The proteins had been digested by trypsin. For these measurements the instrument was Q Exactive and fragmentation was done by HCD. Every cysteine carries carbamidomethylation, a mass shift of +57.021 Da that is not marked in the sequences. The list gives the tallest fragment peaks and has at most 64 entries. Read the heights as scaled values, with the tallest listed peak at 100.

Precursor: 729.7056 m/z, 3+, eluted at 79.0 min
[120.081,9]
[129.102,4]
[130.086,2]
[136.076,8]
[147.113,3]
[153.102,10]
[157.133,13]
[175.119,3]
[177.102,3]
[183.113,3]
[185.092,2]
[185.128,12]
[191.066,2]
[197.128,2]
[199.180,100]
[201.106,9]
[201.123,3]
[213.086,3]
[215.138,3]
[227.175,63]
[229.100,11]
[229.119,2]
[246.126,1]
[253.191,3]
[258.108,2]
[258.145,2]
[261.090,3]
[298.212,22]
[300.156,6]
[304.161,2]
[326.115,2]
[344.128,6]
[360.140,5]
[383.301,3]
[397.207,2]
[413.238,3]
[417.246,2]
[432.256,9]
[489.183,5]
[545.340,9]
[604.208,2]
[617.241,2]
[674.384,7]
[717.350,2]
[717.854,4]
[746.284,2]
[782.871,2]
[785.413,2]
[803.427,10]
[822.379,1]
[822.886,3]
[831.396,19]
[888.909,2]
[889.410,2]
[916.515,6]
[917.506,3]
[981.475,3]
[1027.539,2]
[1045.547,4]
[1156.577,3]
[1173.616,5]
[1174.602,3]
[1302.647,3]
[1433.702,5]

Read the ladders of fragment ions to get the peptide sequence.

Converting the precursor at m/z 729.7056 (3+) to neutral mass gives 2186.095 Da.

The y ladder begins at 19.018 (water plus a proton) and is read from the C-terminus:
y1 147.113: +128.095 = K
y3 432.256: +285.143 = a gap that fits E + R, or V + W (order open)
y4 545.340: +113.084 = L/I
y5 674.384: +129.044 = E
y6 803.427: +129.043 = E
y7 916.515: +113.088 = L/I
y8 1045.547: +129.032 = E
y9 1173.616: +128.069 = Q
y10 1302.647: +129.031 = E
y11 1433.702: +131.055 = M
Step from the last y ion to MH+: 753.40 = a gap, left open

b series, read from the N-terminus, beginning at a proton (1.007):
b2 227.175: +226.168 = a mass that would fit L/I + L/I
b3 298.212: +71.037 = A

The complement of y 1433.702 lies 456.20 from b 298.212: a gap, left open

The steps fix {226.168}A{456.20}MEQELEEL{285.143}K, where a mass stands for residues that they leave open. I and L are not distinguished.

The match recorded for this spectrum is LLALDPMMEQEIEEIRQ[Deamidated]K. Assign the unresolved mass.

226.168: LL, 226.168 by calculation
456.20: LDPM, 456.204 by calculation
285.143: RQ[Deamidated], 285.144 by calculation
The whole peptide comes to 2186.096 Da, against 2186.095 measured.

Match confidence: very strong, 98%
Peak assignments: 147.11 y(1)+ | 432.26 y(3)+ | 545.34 y(4)+ | 674.38 y(5)+ | 803.43 y(6)+ | 916.52 y(7)+ | 1045.55 y(8)+ | 1173.62 y(9)+ | 1302.65 y(10)+ | 1433.70 y(11)+ | 717.35 y(11)++ | 782.87 y(12)++ | 831.40 y(13)++ | 888.91 y(14)++ | 227.18 b(2)+ | 298.21 b(3)+ | 129.10 y(1)-H2O+ | 130.09 y(1)-NH3+ | 258.15 y(2)-H2O+ | 785.41 y(6)-H2O+ | 1027.54 y(8)-H2O+ | 1156.58 y(9)-NH3+ | 822.89 y(13)-NH3++ | 199.18 a(2)+ | 157.13 int. LA-CO | 185.09 int. DP-CO | 185.13 int. LA | 201.11 int. PM-CO | 201.12 int. LD-CO | 213.09 int. DP | 229.10 int. PM | 229.12 int. LD | 258.11 int. EQ | 261.09 int. ME | 300.16 int. ALD | 344.13 int. DPM | 360.14 int. PMM | 397.21 int. ALDP | 413.24 int. LALD | 489.18 int. PMME | 617.24 int. PMMEQ | 746.28 int. PMMEQE | 717.85 y(11)++ M+1 | 889.41 y(14)++ M+1